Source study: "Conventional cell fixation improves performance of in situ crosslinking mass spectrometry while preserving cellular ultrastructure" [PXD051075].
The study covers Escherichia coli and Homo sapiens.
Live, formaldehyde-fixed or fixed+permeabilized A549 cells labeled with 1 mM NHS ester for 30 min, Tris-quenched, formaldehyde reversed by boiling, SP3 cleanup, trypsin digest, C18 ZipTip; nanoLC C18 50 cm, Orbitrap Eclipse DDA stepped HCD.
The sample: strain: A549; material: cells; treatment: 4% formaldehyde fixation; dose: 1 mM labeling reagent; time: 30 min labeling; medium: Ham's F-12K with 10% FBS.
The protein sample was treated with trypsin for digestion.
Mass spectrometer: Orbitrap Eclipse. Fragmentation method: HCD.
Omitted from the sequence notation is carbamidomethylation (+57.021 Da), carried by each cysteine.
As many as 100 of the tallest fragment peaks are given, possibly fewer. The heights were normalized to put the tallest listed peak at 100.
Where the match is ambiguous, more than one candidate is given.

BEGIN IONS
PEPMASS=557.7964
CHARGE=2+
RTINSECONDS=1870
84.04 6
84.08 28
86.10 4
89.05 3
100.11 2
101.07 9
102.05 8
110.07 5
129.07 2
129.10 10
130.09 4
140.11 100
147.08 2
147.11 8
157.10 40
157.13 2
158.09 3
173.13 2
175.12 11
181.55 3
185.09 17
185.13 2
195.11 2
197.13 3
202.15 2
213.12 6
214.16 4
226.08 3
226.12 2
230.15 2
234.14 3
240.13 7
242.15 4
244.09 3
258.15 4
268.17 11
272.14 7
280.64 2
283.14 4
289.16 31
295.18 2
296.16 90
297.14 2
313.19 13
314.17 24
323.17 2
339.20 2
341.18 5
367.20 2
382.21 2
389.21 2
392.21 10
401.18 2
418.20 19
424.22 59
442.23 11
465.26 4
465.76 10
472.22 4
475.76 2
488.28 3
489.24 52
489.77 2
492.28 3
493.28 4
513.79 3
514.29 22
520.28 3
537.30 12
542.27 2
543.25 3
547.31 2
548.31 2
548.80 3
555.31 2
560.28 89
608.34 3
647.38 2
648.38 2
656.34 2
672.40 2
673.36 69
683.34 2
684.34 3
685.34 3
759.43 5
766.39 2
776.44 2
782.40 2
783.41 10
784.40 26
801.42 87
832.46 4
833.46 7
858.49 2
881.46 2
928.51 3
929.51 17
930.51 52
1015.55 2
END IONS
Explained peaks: 84.04 = E-H2O immonium | 86.10 = L/I immonium | 101.07 = Q immonium | 102.05 = a1 | 157.13 = LA-CO internal | 158.09 = y1-NH3 | 175.12 = y1 | 185.13 = LA internal | 214.16 = QL-CO internal | 226.08 = EN-H2O internal | 242.15 = QL internal | 244.09 = EN internal | 272.14 = y2-NH3 | 280.64 = y5^2 | 289.16 = y2 | 296.16 = b2-H2O | 297.14 = b2-NH3 | 313.19 = K[+56.0262]Q internal | 314.17 = b2 | 392.21 = y7-H2O^2 | 401.18 = y3-NH3 | 418.20 = y3 | 424.22 = b3-H2O | 442.23 = b3 | 472.22 = y4-NH3 | 489.24 = y4 | 493.28 = y8^2 | 537.30 = b4-H2O | 542.27 = y5-H2O | 543.25 = y5-NH3 | 548.80 = precursor-H2O^2 | 555.31 = b4 | 560.28 = y5 | 608.34 = b5-H2O | 656.34 = y6-NH3 | 673.36 = y6 | 783.41 = y7-H2O | 784.40 = y7-NH3 | 801.42 = y7
Candidate: EK[+56.0262]QLAAENR
Match probability: 90%
Monoisotopic mass: 1113.5778 Da | Error: +0.4 ppm | Explained intensity: 61% | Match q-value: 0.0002 | Source protein: Myosin-9 (MYH9, P35579) | Species: Homo sapiens | Precursor neutral mass: 1113.578 Da